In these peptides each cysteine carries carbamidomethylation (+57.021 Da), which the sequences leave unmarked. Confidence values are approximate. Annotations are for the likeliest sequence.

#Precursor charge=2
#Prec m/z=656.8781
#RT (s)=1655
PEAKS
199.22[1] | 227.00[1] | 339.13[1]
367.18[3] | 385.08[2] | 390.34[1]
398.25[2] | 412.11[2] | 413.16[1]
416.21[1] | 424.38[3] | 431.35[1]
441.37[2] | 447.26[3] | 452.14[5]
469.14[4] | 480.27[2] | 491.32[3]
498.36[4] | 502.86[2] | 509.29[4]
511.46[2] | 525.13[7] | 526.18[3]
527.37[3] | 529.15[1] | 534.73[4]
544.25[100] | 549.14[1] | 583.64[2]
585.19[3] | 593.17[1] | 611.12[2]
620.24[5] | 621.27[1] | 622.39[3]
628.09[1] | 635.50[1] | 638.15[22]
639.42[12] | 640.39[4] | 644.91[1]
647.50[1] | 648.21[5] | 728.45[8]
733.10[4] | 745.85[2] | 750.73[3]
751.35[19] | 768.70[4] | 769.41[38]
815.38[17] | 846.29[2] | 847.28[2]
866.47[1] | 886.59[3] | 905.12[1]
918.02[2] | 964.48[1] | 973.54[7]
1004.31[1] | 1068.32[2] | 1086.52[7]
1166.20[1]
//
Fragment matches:
y4	447.26
y5	544.25
y7	728.45
y8	815.38
y9	886.59
y10	973.54
y11	1086.52
b5	498.36
b6	585.19
b8	769.41
y6-H2O	639.42
b5-H2O	480.27
b7-H2O	638.15
b8-H2O	751.35
Peptide call: IIISASAIPGNEK, 99%
PTMs: none
Calculated monoisotopic mass: 1311.7398 Da
Intensity explained: 68%
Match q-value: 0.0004
Observed mass: 1311.742 Da
Order taken from the database: A7-I8, G10-K13

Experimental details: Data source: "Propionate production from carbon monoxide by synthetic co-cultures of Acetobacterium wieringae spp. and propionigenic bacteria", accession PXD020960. The study covers Acetobacterium wieringae and Anaerotignum neopropionicum DSM 3847. Recorded for this sample: strain: Acetobacterium wieringae strain JM + Anaerotignum neopropionicum DSM 3847; material: cell pellet; treatment: carbon monoxide with 20 mM acetate; medium: basal medium with 1 mM formate, 0.1 g/L yeast extract, 20 mM acetate, CO/N2/CO2 (50:30:20) headspace; time: day 15; extract: SDS lysate, in-gel trypsin digest; fraction: gel slice 1. Digestion protease: trypsin. Spectra were acquired by CID fragmentation; the instrument was LTQ Orbitrap. The fragment scans are low resolution (about ±0.5 m/z).